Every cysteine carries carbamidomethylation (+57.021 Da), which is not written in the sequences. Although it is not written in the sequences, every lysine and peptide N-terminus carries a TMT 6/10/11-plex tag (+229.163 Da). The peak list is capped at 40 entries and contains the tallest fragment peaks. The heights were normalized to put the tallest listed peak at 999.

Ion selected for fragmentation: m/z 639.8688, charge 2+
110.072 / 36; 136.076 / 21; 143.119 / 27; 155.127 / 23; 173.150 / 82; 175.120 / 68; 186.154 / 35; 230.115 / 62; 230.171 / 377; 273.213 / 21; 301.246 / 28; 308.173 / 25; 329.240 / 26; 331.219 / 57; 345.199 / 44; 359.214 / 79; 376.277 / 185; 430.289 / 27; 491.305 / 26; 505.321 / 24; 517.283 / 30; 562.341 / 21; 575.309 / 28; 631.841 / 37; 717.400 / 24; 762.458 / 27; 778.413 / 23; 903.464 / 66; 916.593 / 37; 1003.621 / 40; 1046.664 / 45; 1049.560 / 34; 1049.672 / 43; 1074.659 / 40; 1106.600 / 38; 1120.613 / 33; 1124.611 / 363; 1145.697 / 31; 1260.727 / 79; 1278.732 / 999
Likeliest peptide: TGETVADK - fairly confident
Elemental formula: C49[13C]8H97N11[15N]2O19
Calculated mass: 1277.7233 Da
Backbone bonds with an ion: 5 of 7
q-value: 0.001
Protein match: LysM peptidoglycan-binding domain-containing protein (H16_A3701, Q0K5G4)
Residues: 338-345
Protein's organism: Cupriavidus necator
Observed mass: 1277.723 Da
Fragment ions:
376.277,y1
491.305,y2
562.341,y3
762.458,y5
331.219,b1
517.283,b3
717.400,b5
903.464,b7
1278.732,precursor
230.171,cleaved tag

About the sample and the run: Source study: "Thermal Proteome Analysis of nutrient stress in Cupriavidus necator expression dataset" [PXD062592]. Sample source (organism): Cupriavidus necator H16. Sample details: strain: H16; material: cells. The digesting enzyme was trypsin. Mass spectrometer used: Q Exactive. Peaks come from MaxQuant's processed lists, in which most multiply charged fragments are given as 1+.